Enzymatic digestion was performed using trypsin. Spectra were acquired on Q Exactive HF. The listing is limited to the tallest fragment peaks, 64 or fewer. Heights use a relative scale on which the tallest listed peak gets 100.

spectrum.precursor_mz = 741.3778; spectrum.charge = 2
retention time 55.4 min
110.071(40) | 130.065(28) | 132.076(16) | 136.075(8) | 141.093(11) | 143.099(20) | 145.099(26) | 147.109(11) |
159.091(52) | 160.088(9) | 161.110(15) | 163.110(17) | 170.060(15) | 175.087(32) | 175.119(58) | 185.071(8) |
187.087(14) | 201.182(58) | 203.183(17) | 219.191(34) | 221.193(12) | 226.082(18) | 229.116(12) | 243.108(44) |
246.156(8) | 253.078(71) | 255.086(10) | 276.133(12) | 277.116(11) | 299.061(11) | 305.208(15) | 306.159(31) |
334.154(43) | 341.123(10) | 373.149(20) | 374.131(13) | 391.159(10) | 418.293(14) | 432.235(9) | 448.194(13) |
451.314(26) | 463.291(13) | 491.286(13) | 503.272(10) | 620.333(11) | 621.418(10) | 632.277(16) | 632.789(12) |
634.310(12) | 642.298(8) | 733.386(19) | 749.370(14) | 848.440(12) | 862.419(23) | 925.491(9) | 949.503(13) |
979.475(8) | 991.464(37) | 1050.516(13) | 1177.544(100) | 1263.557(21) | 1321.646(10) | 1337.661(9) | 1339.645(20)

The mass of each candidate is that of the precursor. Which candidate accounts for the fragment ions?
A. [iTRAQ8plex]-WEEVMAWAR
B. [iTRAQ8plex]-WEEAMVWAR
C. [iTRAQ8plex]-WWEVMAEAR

Option: A; peptide: [iTRAQ8plex]-WEEVMAWAR. Matched b and y ions: 14 for A, 10 for B and 4 for C.

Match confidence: very high, 99%
What each peak is:
- imm. W, 159.09
- y1, 175.12
- y2, 246.16
- y3, 432.24
- a1, 463.29
- b1, 491.29
- y4, 503.27
- b2, 620.33
- y5, 634.31
- y6, 733.39
- b3, 749.37
- b4, 848.44
- y7, 862.42
- b5, 979.48
- y8, 991.46
- b6, 1050.52